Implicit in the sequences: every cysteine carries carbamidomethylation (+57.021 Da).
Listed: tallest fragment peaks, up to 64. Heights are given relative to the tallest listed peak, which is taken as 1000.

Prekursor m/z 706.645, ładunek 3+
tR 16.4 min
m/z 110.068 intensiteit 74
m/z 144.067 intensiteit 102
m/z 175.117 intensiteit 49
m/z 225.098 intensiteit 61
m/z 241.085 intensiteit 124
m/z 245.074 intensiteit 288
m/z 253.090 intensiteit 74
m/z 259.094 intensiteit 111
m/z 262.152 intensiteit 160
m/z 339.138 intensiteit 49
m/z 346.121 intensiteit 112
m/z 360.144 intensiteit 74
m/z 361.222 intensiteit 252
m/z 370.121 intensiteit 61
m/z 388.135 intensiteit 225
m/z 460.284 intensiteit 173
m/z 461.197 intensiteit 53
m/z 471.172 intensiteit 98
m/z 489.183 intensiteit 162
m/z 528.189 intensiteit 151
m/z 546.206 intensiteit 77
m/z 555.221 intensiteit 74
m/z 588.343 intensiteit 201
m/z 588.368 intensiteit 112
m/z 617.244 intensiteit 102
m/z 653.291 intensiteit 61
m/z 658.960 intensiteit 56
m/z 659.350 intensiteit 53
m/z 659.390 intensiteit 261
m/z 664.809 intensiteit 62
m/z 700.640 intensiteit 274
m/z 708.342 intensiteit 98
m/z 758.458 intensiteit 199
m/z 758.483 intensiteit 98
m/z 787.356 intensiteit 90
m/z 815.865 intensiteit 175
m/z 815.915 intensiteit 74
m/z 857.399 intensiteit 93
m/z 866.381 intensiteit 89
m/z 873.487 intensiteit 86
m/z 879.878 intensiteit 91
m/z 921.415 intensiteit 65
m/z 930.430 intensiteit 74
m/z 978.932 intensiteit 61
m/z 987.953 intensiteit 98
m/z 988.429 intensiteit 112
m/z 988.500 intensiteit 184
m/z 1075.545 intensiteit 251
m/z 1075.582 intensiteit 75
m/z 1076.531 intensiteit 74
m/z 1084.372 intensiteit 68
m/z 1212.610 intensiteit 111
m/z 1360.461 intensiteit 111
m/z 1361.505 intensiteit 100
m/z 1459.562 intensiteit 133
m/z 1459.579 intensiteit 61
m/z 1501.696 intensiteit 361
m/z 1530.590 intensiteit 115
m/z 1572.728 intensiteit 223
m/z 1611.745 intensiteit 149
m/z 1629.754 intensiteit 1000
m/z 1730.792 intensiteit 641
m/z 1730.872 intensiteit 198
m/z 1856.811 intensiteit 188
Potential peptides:
1) [+42.0106]-TDETGASSDHSDDVAQVVSR (0.99)
PTMs: acetylation on the N-terminus | Explained intensity: 81% | Bonds covered: 17 of 19 | Precursor neutral mass: 2116.913 Da | Residues whose order the peaks leave open: S7-D9
Peak assignments: 110.07 -> imm(H), 144.07 -> b1+, 175.12 -> y1+, 225.10 -> internal-HS, 241.09 -> b2-H2O+, 245.07 -> internal-DE, 253.09 -> internal-DH, 259.09 -> b2+, 262.15 -> y2+, 346.12 -> internal-DET, 360.14 -> a3+, 361.22 -> y3+, 370.12 -> b3-H2O+, 388.14 -> b3+, 460.28 -> y4+, 461.20 -> a4+, 471.17 -> b4-H2O+, 489.18 -> b4+, 528.19 -> b5-H2O+, 546.21 -> b5+, 588.34 -> y5+, 617.24 -> b6+, 658.96 -> y19+++, 659.39 -> y6+, 700.64 -> parent-H2O+++, 758.46 -> y7+, 857.40 -> y17-NH3++, 873.49 -> y8+, 921.42 -> y18-H2O++, 930.43 -> y18++, 978.93 -> y19-H2O++, 987.95 -> y19++, 988.50 -> y9+, 1075.55 -> y10+, 1076.53 -> y10+ isotope, 1212.61 -> y11+, 1360.46 -> b13+, 1459.56 -> b14+, 1501.70 -> y14+, 1530.59 -> b15+, 1572.73 -> y15+, 1611.75 -> y16-H2O+, 1629.75 -> y16+, 1730.79 -> y17+, 1856.81 -> b18+

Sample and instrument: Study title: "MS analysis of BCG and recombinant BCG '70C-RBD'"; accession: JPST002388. Recorded for this sample: organism: Mycobacterium bovis BCG; medium: Sauton medium; extract: SDS-PAGE gel band, in-gel trypsin digest. Peptides were produced with trypsin as the protease. Recorded on TripleTOF 5600.